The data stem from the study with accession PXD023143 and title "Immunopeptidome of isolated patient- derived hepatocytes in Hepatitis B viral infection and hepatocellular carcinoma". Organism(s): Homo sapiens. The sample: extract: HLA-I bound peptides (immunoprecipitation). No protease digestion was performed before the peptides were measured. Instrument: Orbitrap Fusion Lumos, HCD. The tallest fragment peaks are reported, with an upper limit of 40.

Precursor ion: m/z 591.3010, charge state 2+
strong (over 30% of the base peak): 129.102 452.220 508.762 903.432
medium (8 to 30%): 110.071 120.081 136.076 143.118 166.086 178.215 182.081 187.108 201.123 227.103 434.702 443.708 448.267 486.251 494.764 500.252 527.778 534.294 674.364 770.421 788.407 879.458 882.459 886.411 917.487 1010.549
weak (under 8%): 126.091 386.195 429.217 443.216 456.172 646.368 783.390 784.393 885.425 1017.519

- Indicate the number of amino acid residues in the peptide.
  9 residues in total.

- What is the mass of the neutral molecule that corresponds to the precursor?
  1180.587 Da. Working: subtract the proton mass 1.00728 from the m/z, then multiply by 2.

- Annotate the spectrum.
  imm F	120.081
imm Y	136.076
y1	166.086
internal PE	227.103
b6-NH3++	386.195
b7-H2O++	443.216
b7-NH3++	443.708
b3	448.267
b7++	452.220
internal PEND	456.172
b8-NH3++	500.252
b8++	508.762
a5	646.368
b5	674.364
b6	788.407
b7-H2O	885.425
b7-NH3	886.411
b7	903.432

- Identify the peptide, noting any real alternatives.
  RKYPENDLF
ID confidence: near certain

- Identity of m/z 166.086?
  What appears at m/z 166.086 is y1, namely the last residue (F), charge 1+.